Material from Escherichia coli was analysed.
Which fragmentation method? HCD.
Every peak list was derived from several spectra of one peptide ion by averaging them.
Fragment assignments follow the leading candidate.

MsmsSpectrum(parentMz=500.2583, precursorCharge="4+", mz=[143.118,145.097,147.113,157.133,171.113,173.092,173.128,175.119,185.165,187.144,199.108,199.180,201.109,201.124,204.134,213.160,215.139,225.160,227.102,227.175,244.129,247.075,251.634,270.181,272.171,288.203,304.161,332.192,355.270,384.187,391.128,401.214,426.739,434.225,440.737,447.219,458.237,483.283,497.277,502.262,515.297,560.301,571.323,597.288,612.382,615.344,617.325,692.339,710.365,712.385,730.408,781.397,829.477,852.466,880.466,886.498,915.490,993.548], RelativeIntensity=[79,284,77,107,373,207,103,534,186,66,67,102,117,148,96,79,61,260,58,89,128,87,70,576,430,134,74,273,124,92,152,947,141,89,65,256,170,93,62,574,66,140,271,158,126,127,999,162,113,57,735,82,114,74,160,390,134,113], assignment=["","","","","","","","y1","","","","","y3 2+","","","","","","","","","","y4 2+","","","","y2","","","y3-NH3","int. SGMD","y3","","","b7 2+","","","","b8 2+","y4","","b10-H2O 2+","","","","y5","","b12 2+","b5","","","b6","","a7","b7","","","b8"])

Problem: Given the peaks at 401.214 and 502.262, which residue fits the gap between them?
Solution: The two peaks differ by 101.048; this matches threonine (T), residue mass 101.048.

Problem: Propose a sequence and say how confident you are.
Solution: FRKYDAVISGMDITPER [0.99]

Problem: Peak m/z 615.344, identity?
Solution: Assignment for m/z 615.344: y5, i.e. the last 5 residues (ITPER), charge 1+.

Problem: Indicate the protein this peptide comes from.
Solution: ABC transporter arginine-binding protein 1 (artJ, P30860), residues 78 to 94.

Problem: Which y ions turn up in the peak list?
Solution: y1, y2, y3, y4 and y5.

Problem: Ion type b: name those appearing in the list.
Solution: b5, b6, b7, b8 and b12.